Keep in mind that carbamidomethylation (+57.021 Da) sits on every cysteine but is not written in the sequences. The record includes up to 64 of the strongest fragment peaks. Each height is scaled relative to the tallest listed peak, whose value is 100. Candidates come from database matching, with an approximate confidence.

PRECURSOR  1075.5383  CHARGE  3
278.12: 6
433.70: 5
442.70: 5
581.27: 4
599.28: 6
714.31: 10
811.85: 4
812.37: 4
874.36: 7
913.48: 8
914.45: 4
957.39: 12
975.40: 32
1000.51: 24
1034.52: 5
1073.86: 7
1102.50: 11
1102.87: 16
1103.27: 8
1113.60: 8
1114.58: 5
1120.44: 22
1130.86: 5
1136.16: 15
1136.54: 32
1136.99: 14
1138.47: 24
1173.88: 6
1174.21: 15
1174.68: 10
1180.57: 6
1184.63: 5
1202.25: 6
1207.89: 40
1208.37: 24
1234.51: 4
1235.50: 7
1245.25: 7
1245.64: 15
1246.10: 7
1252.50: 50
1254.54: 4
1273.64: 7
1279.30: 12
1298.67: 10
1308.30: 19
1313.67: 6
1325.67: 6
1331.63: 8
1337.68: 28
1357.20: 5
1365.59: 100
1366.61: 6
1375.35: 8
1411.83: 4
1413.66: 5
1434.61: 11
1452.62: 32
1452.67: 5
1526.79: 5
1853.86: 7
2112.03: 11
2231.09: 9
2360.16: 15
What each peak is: 1113.60 [y10], 1184.63 [y11], 1298.67 [y12], 1526.79 [y14], 913.48 [b8], 1000.51 [b9], 2112.03 [b19]
Sequence: RPGNQNFVSNQQTNLDLNAISDDGIQLPR (0.60)
Precursor neutral mass: 3223.593 Da

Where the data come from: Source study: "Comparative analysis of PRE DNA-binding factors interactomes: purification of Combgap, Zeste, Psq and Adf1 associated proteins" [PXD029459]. Source species: Drosophila melanogaster. Recorded for this sample: strain: S2 cells; material: nuclear extract; extract: immunoprecipitation eluate. Digest: trypsin. Spectra were acquired on Orbitrap Fusion Lumos.